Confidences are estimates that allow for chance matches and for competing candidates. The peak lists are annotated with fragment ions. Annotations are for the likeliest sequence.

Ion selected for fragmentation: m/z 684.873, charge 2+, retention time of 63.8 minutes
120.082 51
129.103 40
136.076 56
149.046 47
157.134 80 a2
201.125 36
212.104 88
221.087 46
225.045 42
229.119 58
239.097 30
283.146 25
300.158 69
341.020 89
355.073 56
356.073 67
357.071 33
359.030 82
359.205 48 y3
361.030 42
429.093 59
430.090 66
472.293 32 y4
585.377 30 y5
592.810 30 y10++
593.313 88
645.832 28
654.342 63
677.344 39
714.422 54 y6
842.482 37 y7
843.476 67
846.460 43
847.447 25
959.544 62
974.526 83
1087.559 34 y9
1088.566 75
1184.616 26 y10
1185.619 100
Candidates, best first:
1) AIPNMQELLSPR (99%)
PTMs: none
Elemental formula: C59H101N17O18S
Bond coverage: 7 of 11
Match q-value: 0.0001
Source protein: Altered inheritance of mitochondria protein 9, mitochondrial (AIM9, P40053)
Position in protein: 401-412

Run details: The biological material was derived from Saccharomyces cerevisiae. Digested with trypsin. Fragment ions were generated by HCD.